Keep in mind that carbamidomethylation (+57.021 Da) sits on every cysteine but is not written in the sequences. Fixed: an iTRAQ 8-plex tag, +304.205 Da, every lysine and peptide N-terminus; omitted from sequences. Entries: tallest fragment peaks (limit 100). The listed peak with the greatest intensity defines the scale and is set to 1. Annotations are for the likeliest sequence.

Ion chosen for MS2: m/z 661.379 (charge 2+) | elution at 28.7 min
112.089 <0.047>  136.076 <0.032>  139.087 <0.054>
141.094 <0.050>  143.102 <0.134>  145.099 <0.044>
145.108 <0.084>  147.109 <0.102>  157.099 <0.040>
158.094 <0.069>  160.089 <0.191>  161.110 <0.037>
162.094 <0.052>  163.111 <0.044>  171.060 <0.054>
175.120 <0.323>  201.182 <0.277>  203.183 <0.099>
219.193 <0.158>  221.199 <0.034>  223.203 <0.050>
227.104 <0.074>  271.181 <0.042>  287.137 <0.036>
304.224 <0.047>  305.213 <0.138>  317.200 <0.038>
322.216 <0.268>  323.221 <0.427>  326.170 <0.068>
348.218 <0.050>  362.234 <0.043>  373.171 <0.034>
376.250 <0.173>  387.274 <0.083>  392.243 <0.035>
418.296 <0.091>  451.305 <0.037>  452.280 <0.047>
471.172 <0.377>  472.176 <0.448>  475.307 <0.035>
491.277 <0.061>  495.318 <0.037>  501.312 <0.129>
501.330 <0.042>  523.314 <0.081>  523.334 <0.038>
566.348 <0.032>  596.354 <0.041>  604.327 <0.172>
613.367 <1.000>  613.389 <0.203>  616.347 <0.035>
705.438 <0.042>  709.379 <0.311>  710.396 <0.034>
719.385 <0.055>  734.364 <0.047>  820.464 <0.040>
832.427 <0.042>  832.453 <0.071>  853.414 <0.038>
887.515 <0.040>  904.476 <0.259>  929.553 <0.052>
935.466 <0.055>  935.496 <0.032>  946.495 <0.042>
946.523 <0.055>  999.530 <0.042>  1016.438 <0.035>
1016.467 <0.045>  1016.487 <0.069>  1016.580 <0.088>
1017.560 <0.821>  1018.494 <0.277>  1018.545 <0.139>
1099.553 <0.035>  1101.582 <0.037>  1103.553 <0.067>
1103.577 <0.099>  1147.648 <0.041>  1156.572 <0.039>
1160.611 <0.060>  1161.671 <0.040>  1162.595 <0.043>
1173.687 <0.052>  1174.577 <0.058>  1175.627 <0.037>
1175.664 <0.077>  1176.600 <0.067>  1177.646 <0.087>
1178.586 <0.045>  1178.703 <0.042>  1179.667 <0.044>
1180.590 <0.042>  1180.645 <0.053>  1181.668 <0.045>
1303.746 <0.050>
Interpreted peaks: 175.12: y1; 387.27: y3; 613.37: y5; 946.50: y8; 376.25: b1; 523.31: b2; 709.38: b4; 935.47: b6; 1147.65: b8; 158.09: y1-NH3; 271.18: y2-NH3; 710.40: y6-H2O; 495.32: a2; 326.17: int(PEV); 305.21: whole tag
Suggested sequence: AFADPEVLR (good, 90%)
PTMs: only the fixed ones
Monoisotopic mass: 1320.7345 Da
Cleavages seen: 5 of 8
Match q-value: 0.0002
Precursor neutral mass: 1320.743 Da

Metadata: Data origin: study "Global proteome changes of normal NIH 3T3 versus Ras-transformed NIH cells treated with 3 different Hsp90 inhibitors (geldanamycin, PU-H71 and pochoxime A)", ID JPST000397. Derived from Mus musculus. Sample conditions: material: cultured fibroblast cells; time: 24 h treatment; medium: DMEM with 10% fetal bovine serum; mixed in run: normal NIH-3T3 and Ras-transformed NIH-3T3 cells treated with vehicle (DMSO), geldanamycin, PU-H71 or pochoxime A. The sample was digested using trypsin. Measurements were performed with TripleTOF 5600 as the instrument.